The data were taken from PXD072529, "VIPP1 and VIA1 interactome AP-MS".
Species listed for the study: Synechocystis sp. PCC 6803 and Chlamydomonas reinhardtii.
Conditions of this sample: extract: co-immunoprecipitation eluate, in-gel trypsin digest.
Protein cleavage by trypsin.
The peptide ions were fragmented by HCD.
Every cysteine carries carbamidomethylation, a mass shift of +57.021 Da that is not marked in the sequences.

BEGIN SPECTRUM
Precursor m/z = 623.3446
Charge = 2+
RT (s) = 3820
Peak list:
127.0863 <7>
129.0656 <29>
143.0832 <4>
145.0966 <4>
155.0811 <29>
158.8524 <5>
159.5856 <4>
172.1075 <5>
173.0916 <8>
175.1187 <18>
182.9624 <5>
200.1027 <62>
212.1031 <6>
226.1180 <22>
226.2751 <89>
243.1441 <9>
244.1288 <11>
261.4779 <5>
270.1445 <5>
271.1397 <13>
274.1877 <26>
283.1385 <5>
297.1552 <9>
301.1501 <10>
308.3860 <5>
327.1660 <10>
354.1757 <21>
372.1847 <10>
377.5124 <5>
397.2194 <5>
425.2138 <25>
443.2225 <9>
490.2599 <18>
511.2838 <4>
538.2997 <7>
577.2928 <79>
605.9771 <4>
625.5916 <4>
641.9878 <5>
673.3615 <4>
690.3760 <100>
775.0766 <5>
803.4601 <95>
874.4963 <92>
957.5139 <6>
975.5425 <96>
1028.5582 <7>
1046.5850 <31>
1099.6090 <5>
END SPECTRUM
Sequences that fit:
* GAAATALLSSEVR: 99%
Modifications: none; Theoretical neutral mass: 1244.6725 Da; Precursor mass error: +1.8 ppm; Share of listed intensity explained: 79%; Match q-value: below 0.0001; Protein: S1 motif domain-containing protein (CHLRE_12g490000v5, A0A2K3D261); Location: 166-178; Organism: Chlamydomonas reinhardtii; Stretches of unproven order: G1-A2, S10-E11
What each peak is: b2+ (129.07), int. AT-CO (145.10), int. AT-H2O (155.08), a3+ (172.11), int. AT (173.09), y1+ (175.12), b3+ (200.10), int. AAT-H2O (226.12), a4+ (243.14), int. AAT (244.13), b4+ (271.14), y2+ (274.19), b5-H2O+ (354.18), b5+ (372.18), b6-H2O+ (425.21), b6+ (443.22), y4+ (490.26), b7-H2O+ (538.30), y5+ (577.29), y6+ (690.38), y7+ (803.46), y8+ (874.50), y9+ (975.54), y10+ (1046.59), y11-H2O+ (1099.61)